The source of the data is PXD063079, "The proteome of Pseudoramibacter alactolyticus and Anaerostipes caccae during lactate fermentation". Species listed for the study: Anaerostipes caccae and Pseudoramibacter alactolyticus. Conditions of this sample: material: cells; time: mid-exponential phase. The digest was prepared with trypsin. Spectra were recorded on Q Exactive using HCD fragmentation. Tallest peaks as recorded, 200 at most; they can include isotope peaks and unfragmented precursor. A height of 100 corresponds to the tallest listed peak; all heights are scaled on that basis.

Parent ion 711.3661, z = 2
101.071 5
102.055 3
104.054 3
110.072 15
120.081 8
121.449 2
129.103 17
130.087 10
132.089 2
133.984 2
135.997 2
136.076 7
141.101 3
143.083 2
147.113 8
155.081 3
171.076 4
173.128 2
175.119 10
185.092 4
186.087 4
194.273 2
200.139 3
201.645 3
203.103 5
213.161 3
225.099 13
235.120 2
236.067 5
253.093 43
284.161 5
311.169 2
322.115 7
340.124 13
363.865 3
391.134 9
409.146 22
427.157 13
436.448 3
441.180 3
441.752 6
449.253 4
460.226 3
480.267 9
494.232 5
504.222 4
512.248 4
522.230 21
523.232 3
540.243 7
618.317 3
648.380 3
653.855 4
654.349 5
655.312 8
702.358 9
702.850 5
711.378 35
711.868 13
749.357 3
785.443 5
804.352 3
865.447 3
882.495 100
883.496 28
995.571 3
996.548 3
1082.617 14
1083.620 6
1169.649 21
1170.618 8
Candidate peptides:
1) DHSSIPHGGFVLR (90%)
Modifications: none | Chemical formula: C63H96N20O18 | Calculated mass: 1420.7211 Da | Error: -2.5 ppm | Explained intensity: 62% | Bond coverage: 8 of 12 | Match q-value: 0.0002 | Species: Anaerostipes caccae | Residues whose order the peaks leave open: G8-L12
Interpreted peaks:
110.07: imm(H)
120.08: imm(F)
175.12: y1
213.16: int. VL
225.10: a2
235.12: int. PH
253.09: b2
322.12: b3-H2O
340.12: b3
409.15: b4-H2O
427.16: b4
441.75: y8^2
512.25: a5
522.23: b5-H2O
523.23: b5-H2O+i
540.24: b5
648.38: y6
653.86: y12^2
702.36: precursor-H2O^2
702.85: precursor-NH3^2
785.44: y7
882.50: y8
883.50: y8+i
995.57: y9
1082.62: y10
1083.62: y10+i
1169.65: y11